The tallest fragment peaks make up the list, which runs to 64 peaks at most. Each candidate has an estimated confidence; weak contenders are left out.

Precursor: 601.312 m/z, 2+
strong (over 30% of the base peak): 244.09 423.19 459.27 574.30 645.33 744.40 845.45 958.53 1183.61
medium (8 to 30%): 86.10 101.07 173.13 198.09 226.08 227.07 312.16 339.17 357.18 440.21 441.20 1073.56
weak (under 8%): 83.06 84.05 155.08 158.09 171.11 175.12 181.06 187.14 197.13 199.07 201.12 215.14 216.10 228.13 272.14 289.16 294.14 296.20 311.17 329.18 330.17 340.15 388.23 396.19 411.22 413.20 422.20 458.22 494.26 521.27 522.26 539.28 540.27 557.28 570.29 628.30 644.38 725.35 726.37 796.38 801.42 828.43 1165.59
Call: QDITVADAVNR
Reliability: very high
PTMs: none; Backbone bonds with an ion: 10 of 10; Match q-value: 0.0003; Source protein: Phosphoribosylformylglycinamidine synthase (purL, A0A7H8UE33); Protein positions: 629-639; Order taken from the database: none
Fragment assignments: 175.12 (y1), 289.16 (y2), 388.23 (y3), 459.27 (y4), 574.30 (y5), 645.33 (y6), 744.40 (y7), 845.45 (y8), 958.53 (y9), 1073.56 (y10), 244.09 (b2), 357.18 (b3), 458.22 (b4), 158.09 (y1-NH3), 272.14 (y2-NH3), 628.30 (y6-NH3), 828.43 (y8-NH3), 226.08 (b2-H2O), 227.07 (b2-NH3), 339.17 (b3-H2O), 340.15 (b3-NH3), 440.21 (b4-H2O), 441.20 (b4-NH3), 539.28 (b5-H2O), 725.35 (b7-H2O), 796.38 (b8-H2O), 101.07 (a1), 216.10 (a2), 329.18 (a3), 171.11 (int. VA), 173.13 (int. TV-CO), 187.14 (int. IT-CO), 197.13 (int. IT-H2O), 201.12 (int. TV), 215.14 (int. IT), 312.16 (int. DIT-H2O), 330.17 (int. DIT), 84.05 (imm Q-NH3), 86.10 (imm L/I)

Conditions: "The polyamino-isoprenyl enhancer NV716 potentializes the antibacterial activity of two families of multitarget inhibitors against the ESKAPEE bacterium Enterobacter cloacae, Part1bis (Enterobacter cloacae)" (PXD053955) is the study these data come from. The sample analysed here came from Enterobacter cloacae. Recorded for this sample: strain: ATCC 23355; material: cell lysate; extract: streptavidin enrichment of click-labelled proteins. The proteins were cleaved with trypsin. Instrument of acquisition: Q Exactive Plus. Charge deconvolution was applied to those fragments whose charge was readable.